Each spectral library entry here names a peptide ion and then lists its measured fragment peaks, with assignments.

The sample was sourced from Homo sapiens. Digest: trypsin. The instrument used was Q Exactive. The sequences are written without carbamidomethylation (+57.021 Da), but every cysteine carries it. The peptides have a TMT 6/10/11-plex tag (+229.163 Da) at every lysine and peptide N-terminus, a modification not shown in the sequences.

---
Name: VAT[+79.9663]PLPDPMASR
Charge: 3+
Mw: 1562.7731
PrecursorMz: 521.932
ms2:
  110.071: 0.09
  112.087: 0.06  # Imm-R-NH3
  115.086: 0.05
  116.070: 0.03
  120.080: 0.19
  153.102: 0.12
  158.092: 0.08  # y1-NH3
  167.055: 0.03
  167.081: 0.03
  175.119: 0.25  # y1
  176.159: 0.05
  183.149: 0.08
  185.092: 0.15  # int(PD-CO)
  188.159: 0.03
  190.097: 0.03
  201.105: 0.11  # int(PM-CO)
  213.086: 0.14  # int(PD)
  228.162: 0.04
  229.100: 0.12  # int(PM)
  230.170: 0.57  # whole tag
  242.159: 0.03
  245.124: 0.05  # y2-NH3
  248.180: 0.04
  261.103: 0.03
  262.151: 0.03  # y2
  276.688: 0.24
  281.144: 0.03  # y5++
  287.149: 0.05
  290.160: 0.03
  299.061: 0.03
  300.137: 0.08  # int(PMA)
  301.243: 0.14  # a1
  302.058: 0.03
  304.176: 0.03
  316.161: 0.05  # y3-NH3
  322.186: 0.35
  329.237: 0.27  # b1
  333.188: 0.07  # y3
  333.230: 0.05
  342.128: 0.04
  349.242: 0.15
  372.280: 0.04  # a2
  376.275: 0.04
  377.237: 0.48
  400.274: 0.19  # b2
  418.994: 0.05
  455.316: 0.07
  457.332: 0.03
  464.227: 0.10  # y4
  482.309: 0.03
  483.311: 1.00  # b3-H3PO4
  501.323: 0.04
  536.375: 0.04
  543.269: 0.05  # y5-H2O
  544.254: 0.06  # y5-NH3
  561.280: 0.98  # y5
  580.365: 0.09  # b4-H3PO4
  663.310: 0.03
  665.456: 0.06
  676.309: 0.04  # y6
  763.431: 0.03
  773.358: 0.10  # y7
  851.379: 0.03
  869.389: 0.03
Probability correct: 99%

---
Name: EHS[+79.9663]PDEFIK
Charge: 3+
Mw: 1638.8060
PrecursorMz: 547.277
ms2:
  110.071: 0.30  # Imm-H
  120.081: 0.34  # Imm-F
  136.075: 0.04
  139.086: 0.04
  140.010: 0.06
  167.081: 0.04
  175.118: 0.04
  175.156: 0.04
  176.159: 0.07
  179.092: 0.06
  185.092: 0.04  # int(PD-CO)
  188.159: 0.06
  213.087: 0.12  # int(PD)
  218.150: 0.03
  219.146: 0.03
  230.170: 0.56  # whole tag
  231.112: 0.03
  233.164: 0.04
  234.642: 0.27
  245.076: 0.03  # int(DE)
  248.180: 0.08
  248.639: 0.06  # b2++
  252.191: 0.03
  269.152: 0.08
  272.171: 0.08
  276.145: 0.04
  282.108: 0.06
  283.150: 0.20  # b3-H3PO4++
  292.154: 0.03
  308.673: 0.03
  317.679: 0.77
  331.217: 0.19  # a1
  331.254: 0.05
  331.676: 0.15  # b4-H3PO4++
  332.138: 0.05  # b3++
  342.129: 0.04  # int(PDE)
  353.197: 0.04
  359.212: 0.48  # b1
  359.248: 0.03  # y1-NH3
  376.275: 1.00  # y1
  386.261: 0.03
  389.189: 0.66  # b5-H3PO4++
  419.168: 0.06
  438.178: 0.13  # b5++
  439.713: 0.08
  444.706: 0.05
  453.710: 0.14  # b6-H3PO4++
  468.276: 0.11  # a2
  489.359: 0.57  # y2
  496.271: 0.18  # b2
  504.243: 0.03
  537.298: 0.03
  565.292: 0.48  # b3-H3PO4
  583.304: 0.06
  634.287: 0.04
  636.427: 0.26  # y3
  747.459: 0.09  # y4-H2O
  765.470: 0.08  # y4
  777.370: 0.13  # b5-H3PO4
  878.420: 0.04
  880.498: 0.03  # y5
  881.502: 0.03  # y5 iso1
  906.414: 0.04  # b6-H3PO4
  1025.492: 0.04
Probability correct: 99%

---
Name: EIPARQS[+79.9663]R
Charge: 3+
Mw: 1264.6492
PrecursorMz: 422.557
ms2:
  110.071: 0.30
  112.087: 0.26  # Imm-R-NH3
  113.070: 0.05
  115.086: 0.10
  132.069: 0.06
  141.102: 0.07  # int(PA-CO)
  144.065: 0.04
  157.108: 0.04  # y1-H2O
  158.092: 0.08  # y1-NH3
  169.097: 0.06  # int(PA)
  172.060: 0.15
  173.092: 0.04
  175.119: 0.20  # y1
  176.160: 0.09
  182.092: 0.07
  188.159: 0.09
  201.087: 0.11
  202.082: 0.11
  211.118: 0.04
  215.139: 0.06
  230.170: 0.42  # whole tag
  244.140: 0.06  # y2-H3PO4
  248.180: 0.16
  268.140: 0.04
  283.176: 0.05
  299.191: 0.05
  308.171: 0.10
  325.198: 0.08  # int(PAR)
  331.217: 0.27  # a1
  337.162: 0.04
  338.145: 0.06
  340.185: 0.15
  348.698: 0.12  # y6-H3PO4++
  354.188: 0.07
  355.172: 0.10
  359.212: 1.00  # b1
  372.199: 0.19  # y3-H3PO4
  376.238: 0.10
  376.275: 0.04
  389.897: 0.26  # p-H3PO4+++
  404.291: 0.14
  405.240: 0.17  # y7-H3PO4++
  444.301: 0.23  # a2
  451.241: 0.06
  459.276: 0.05
  472.296: 0.82  # b2
  505.279: 0.11
  505.777: 0.15
  511.274: 0.14
  522.280: 0.05
  523.263: 0.04
  539.302: 0.08
  540.288: 0.09
  565.286: 0.05
  582.310: 0.28
  636.357: 0.11
  637.344: 0.05
  640.387: 0.06  # b4
  654.368: 0.08
  657.414: 0.04
  662.338: 0.04
  679.362: 0.47
  696.387: 0.08  # y6-H3PO4
  792.446: 0.05
Probability correct: 99%

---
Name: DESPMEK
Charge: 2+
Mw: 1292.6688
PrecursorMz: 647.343
ms2:
  110.071: 0.12
  153.102: 0.03
  157.097: 0.02
  158.136: 0.03
  159.133: 0.02
  175.119: 0.06
  175.156: 0.07
  176.159: 0.10
  181.096: 0.02
  188.159: 0.18
  201.106: 0.05  # int(PM-CO)
  210.025: 0.12
  218.149: 0.02
  229.100: 0.03  # int(PM)
  230.170: 1.00  # whole tag
  247.196: 0.03
  248.180: 0.05
  272.170: 0.03
  273.212: 0.15
  301.207: 0.04
  315.256: 0.02
  329.180: 0.03
  330.180: 0.04
  331.216: 0.02
  344.255: 0.03
  345.197: 0.46  # b1
  358.143: 0.04  # int(PME)
  376.275: 0.41  # y1
  415.291: 0.03
  433.294: 0.03
  434.300: 0.06
  446.244: 0.26  # a2
  474.239: 0.40  # b2
  487.302: 0.04  # y2-H2O
  505.318: 0.17  # y2
  533.276: 0.18  # a3
  543.261: 0.04  # b3-H2O
  547.384: 0.09
  561.271: 0.33  # b3
  575.284: 0.05
  576.284: 0.09
  577.280: 0.03
  596.324: 0.04
  628.304: 0.03
  636.349: 0.06
  640.303: 0.02
  658.322: 0.04  # b4
  663.310: 0.03
  733.410: 0.35  # y4
  733.472: 0.02
  761.367: 0.08  # a5
  789.363: 0.11  # b5
  820.441: 0.13  # y5
  840.361: 0.03
  890.394: 0.07
  918.388: 0.11
  931.456: 0.02
  936.399: 0.08
  949.464: 0.08
  1064.507: 0.06
  1117.510: 0.02
  1118.505: 0.06
  1135.522: 0.17
  1136.521: 0.28
Probability correct: 99%

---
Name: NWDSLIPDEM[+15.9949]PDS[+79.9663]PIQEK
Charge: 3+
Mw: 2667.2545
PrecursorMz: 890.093
ms2:
  120.080: 0.19
  139.086: 0.08
  167.081: 0.22
  175.118: 0.06
  176.159: 0.10
  183.149: 0.28  # int(IP-CO)
  185.092: 0.13  # int(PD-CO)
  188.159: 0.12
  195.076: 0.12
  196.060: 0.06
  211.144: 0.07  # int(IP)
  213.087: 0.49  # int(PD)
  227.103: 0.06
  230.170: 0.81  # whole tag
  248.180: 0.18
  252.170: 0.15
  254.114: 0.06
  277.085: 0.08  # int(EM[+15.9949])
  279.134: 0.11
  280.165: 0.32
  282.109: 0.14
  296.124: 0.07
  339.202: 0.08  # int(PIQ)
  342.129: 0.33  # int(PDE)
  344.213: 0.27  # b1
  352.088: 0.05
  376.275: 0.73  # y1
  380.086: 0.10  # int(PDS[+79.9663])
  407.274: 0.06
  425.166: 0.11
  456.772: 0.06  # y6-H3PO4++
  473.329: 0.09
  487.306: 0.06  # y2-H2O
  489.165: 0.14  # int(PDEM[+15.9949])
  502.297: 0.09  # a2
  505.318: 0.38  # y2
  530.292: 0.13  # b2
  562.228: 0.06
  603.402: 0.26
  615.367: 0.12  # y3-H2O
  616.351: 0.19  # y3-NH3
  633.376: 0.76  # y3
  645.318: 0.81  # b3
  704.360: 0.06  # a4
  714.340: 0.17  # b4-H2O
  716.487: 0.07
  732.350: 1.00  # b4
  734.336: 0.09
  746.461: 0.09  # y4
  756.445: 0.06
  770.264: 0.07
  813.538: 0.06
  815.420: 0.08
  817.439: 0.46  # a5
  827.426: 0.21  # b5-H2O
  843.511: 0.33  # y5
  845.434: 0.76  # b5
  912.533: 0.18  # y6-H3PO4
  930.524: 0.13  # a6
  958.519: 0.56  # b6
  1027.560: 0.10  # y7-H3PO4
  1124.615: 0.09  # y8-H3PO4
  1142.616: 0.06
  1163.634: 0.05
Probability correct: 99%